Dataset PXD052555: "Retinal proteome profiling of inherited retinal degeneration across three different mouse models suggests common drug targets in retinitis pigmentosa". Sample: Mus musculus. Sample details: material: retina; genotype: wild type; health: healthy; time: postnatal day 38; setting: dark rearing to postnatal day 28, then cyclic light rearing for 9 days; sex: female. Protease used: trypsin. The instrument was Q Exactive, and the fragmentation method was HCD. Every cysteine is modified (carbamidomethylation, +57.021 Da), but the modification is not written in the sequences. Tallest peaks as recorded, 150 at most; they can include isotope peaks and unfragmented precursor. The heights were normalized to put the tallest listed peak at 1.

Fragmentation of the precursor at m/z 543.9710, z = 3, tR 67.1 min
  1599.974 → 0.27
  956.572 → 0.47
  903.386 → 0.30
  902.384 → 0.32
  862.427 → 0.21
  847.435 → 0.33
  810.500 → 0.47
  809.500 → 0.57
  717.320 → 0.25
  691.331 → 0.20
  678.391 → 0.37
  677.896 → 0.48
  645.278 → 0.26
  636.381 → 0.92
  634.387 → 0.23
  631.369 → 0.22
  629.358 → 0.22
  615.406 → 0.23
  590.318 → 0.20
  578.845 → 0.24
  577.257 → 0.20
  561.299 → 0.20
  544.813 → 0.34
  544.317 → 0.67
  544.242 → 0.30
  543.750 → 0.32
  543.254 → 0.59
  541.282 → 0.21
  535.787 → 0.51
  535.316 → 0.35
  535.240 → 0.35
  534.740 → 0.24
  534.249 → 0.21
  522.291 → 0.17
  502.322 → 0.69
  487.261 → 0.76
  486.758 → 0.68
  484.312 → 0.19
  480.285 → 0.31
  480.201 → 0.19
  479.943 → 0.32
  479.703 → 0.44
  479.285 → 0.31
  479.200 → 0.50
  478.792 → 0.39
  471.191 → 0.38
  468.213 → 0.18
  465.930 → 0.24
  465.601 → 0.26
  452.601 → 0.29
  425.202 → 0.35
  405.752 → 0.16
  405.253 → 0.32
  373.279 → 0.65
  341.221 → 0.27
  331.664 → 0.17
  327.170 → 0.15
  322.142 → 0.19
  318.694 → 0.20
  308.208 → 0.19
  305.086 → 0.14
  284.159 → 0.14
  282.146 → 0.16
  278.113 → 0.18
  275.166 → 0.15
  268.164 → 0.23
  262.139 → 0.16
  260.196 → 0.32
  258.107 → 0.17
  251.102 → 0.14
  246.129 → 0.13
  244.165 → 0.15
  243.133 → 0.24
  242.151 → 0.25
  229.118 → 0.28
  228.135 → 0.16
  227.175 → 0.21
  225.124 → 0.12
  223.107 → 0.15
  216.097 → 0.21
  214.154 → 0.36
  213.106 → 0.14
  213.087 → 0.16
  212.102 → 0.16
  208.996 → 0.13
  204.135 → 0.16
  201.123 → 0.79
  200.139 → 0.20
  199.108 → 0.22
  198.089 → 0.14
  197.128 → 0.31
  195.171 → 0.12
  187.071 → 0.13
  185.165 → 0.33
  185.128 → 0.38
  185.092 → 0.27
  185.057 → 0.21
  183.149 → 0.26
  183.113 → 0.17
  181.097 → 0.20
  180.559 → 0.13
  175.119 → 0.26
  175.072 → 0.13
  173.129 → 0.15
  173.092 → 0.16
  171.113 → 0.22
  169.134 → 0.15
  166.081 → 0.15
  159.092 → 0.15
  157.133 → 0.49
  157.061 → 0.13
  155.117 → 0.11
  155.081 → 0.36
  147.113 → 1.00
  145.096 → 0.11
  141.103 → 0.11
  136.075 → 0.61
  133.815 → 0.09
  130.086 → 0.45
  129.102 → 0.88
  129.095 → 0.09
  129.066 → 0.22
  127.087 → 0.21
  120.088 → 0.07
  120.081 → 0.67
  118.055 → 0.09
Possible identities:
- SSTPTTVFPIRAPQK, 99%
Mods: none | Elemental formula: C73H120N20O22 | Calculated mass: 1628.8886 Da | Precursor mass error: +1.6 ppm | Matched intensity: 18% | Source protein: THO complex subunit 6 homolog (Thoc6, Q5U4D9)
Peak identities: 120.081 [F immonium], 129.102 [y1-H2O], 130.086 [y1-NH3], 147.113 [y1], 157.061 [b2-H2O], 175.072 [b2], 258.107 [b3-H2O], 405.253 [y7^2], 405.752 [y7^2 13C], 478.792 [y8^2], 578.845 [y10^2], 677.896 [y12^2], 809.500 [y7], 810.500 [y7 13C], 956.572 [y8]